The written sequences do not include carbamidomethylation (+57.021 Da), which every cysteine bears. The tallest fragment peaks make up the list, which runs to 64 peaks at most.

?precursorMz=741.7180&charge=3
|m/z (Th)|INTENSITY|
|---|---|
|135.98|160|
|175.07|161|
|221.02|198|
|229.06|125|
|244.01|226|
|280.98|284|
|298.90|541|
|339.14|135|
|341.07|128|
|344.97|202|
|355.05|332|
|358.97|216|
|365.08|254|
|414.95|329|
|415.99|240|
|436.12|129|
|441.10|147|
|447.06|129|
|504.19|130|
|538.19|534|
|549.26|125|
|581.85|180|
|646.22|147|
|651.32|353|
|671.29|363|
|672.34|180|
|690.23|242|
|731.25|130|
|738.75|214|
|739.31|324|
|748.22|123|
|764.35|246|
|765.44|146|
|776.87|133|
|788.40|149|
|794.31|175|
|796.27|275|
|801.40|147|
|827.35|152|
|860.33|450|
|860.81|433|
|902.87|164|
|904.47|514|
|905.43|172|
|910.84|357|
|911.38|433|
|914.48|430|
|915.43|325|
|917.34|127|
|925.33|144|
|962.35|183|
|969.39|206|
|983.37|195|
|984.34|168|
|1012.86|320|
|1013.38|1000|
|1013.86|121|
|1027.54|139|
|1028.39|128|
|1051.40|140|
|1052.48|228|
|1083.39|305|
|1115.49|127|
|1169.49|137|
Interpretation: TPGFTGADLSNLLNEGAILAAR with a sodium ion in place of a proton (+21.982 Da); the site is not settled
Confidence in the match: 90%
Source protein: ATP-dependent zinc metalloprotease FtsH (ftsH, Q10Y67)
Protein positions: 359-380
Species: Trichodesmium erythraeum
Observed mass: 2222.132 Da
Ion assignments:
y(1) 175.07
y(9) 914.48
y(10) 1027.54
y(17)++ 860.33
y(18)++ 911.38
y(20)++ 1013.38
b(5) 504.19
b(10) 969.39
b(11) 1083.39
b(15)++ 776.87
y(2)-NH3 229.06
b(13)-H2O++ 646.22
y(7) or y(13)++ 671.29
y(15)++ or b(16)-H2O++ 796.27

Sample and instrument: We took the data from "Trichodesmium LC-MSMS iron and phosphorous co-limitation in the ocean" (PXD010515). Derived from Trichodesmium erythraeum IMS101. Conditions of this sample: strain: IMS101. Protease used: trypsin. Acquired on Orbitrap Fusion. Fragment tolerance: 0.5 m/z.